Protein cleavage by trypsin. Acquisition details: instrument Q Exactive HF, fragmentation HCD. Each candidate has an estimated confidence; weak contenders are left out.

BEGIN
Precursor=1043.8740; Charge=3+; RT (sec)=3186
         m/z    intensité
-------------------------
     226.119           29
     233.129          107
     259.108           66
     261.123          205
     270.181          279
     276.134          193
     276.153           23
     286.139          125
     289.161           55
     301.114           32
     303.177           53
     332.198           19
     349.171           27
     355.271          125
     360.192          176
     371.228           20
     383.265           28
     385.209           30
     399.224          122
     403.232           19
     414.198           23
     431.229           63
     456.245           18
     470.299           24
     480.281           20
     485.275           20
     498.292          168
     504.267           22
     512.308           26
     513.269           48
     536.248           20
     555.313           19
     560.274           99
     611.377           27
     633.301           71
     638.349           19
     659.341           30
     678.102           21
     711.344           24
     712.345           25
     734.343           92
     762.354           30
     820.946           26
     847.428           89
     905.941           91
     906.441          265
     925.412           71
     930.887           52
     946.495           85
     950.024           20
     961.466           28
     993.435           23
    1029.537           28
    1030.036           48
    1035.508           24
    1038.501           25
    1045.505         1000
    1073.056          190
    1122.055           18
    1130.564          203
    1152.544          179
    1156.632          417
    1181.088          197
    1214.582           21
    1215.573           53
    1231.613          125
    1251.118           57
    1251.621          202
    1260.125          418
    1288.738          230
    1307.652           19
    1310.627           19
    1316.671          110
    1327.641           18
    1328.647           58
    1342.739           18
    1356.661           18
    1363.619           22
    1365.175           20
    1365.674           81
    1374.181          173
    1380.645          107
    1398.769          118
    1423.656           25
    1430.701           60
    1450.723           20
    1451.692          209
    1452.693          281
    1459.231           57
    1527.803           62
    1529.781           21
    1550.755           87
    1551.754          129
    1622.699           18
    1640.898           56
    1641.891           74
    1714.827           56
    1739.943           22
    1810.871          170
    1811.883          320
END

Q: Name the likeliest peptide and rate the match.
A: VIGIDLGTTN[+0.9840]SC[+57.0215]ASVLEGGKPIVITNTEGGR (prob. 0.99)

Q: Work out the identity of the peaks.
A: 1260.125 y(25)^2; 1156.632 y(11); 270.181 b(3); 1130.564 y(22)^2; 1251.621 y(25)-17^2; 1181.088 y(23)^2; 1073.056 y(21)^2; 1374.181 y(27)^2; 498.292 b(5); 355.271 a(4); 1231.613 y(24)^2; 286.139 internal GID; 399.224 internal IGID; 1398.769 y(14); 1316.671 y(26)^2; 734.343 y(7); 847.428 y(8); 946.495 y(9); 1365.674 y(27)-17^2; 1641.891 y(16)+i; 633.301 y(6); 1527.803 y(15); 1251.118 y(25)-18^2; 1459.231 y(29)^2; 1640.898 y(16); 1714.827 b(17)-17; 289.161 y(3); 1030.036 y(20)^2+i; 383.265 b(4); 1029.537 y(20)^2; 611.377 b(6); 820.946 y(16)^2; 470.299 a(5); 1214.582 b(12)-18; 480.281 b(5)-18; 371.228 internal ASVL; 1365.175 y(27)-18^2; 1450.723 y(29)-17^2; 1307.652 y(26)-18^2; 1122.055 y(22)-17^2

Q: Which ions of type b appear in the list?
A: b3, b4, b5 and b6.

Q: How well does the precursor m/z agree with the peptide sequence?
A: The calculated m/z comes out at 1043.8747, for an error of -0.7 ppm.

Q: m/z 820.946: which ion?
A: That's y(16)^2 at m/z 820.946, in other words the last 16 residues (LEGGKPIVITNTEGGR), charge 2+.

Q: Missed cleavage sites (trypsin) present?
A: The peptide contains none.